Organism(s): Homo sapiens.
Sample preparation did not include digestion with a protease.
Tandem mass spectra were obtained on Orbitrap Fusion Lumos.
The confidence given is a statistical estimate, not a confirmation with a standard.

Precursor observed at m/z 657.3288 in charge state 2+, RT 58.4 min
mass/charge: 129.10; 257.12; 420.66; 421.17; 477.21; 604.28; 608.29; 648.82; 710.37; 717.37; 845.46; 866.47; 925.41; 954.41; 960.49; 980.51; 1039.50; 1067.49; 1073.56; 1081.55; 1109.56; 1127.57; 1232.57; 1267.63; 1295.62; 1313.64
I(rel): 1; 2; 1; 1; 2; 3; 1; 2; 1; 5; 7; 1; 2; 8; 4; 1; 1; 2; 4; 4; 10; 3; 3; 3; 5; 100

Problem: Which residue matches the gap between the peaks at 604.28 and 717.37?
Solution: The spacing of 113.09 matches leucine or isoleucine (L/I), whose residue mass is 113.08.

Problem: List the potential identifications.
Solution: (-17.03)-QELDKLRNEW
How sure: firm

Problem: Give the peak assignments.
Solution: y4+ 604.28, p-NH3++ 648.82, b6+ 710.37, y5+ 717.37, y6+ 845.46, b7+ 866.47, y7+ 960.49, b8+ 980.51, y8+ 1073.56, b9+ 1109.56, p+ 1313.64

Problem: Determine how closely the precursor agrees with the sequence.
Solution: The calculated m/z comes out at 657.3279, for an error of +1.4 ppm.